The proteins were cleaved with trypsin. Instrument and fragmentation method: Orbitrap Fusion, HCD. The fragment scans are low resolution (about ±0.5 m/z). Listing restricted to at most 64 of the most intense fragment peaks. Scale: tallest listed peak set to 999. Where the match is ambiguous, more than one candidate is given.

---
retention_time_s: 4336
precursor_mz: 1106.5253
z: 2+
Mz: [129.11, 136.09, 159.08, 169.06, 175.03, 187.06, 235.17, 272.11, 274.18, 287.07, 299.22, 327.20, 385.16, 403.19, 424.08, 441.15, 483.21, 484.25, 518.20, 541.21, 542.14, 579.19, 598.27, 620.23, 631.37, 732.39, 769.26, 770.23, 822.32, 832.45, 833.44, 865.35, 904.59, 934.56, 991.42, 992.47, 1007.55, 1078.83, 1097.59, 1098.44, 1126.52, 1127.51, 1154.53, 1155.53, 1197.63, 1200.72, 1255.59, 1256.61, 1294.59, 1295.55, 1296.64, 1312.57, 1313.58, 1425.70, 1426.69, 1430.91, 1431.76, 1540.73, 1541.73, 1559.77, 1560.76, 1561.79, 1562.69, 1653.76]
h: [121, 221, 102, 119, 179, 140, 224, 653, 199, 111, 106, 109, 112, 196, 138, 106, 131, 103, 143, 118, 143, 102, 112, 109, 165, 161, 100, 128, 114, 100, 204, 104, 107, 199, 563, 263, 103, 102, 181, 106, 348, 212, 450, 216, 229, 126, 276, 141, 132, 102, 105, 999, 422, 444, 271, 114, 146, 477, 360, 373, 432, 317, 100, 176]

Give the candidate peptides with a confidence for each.
1. GNNGDTLDLGTYGTTTLDEVR (prob. 99%)

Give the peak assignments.
1312.57  y12
991.42  y9
1540.73  y14
1154.53  y10
1425.70  y13
1313.58  y12 13C
1541.73  y14 13C
1255.59  y11
1426.69  y13 13C
992.47  y9 13C
136.09  imm. Y
1155.53  y10 13C
833.44  y7
934.56  y8
274.18  y2
403.19  y3
1097.59  prec-H2O++
175.03  y1
1653.76  y15
631.37  y5
732.39  y6
542.14  b6-NH3
518.20  y4
1256.61  y11 13C
1294.59  y12-H2O
770.23  b8-NH3
541.21  b6-H2O
385.16  y3-H2O
441.15  b5-NH3
769.26  b8-H2O

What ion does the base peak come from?
That peak, m/z 1312.57, is y12: the last 12 residues (GTYGTTTLDEVR), charge 1+.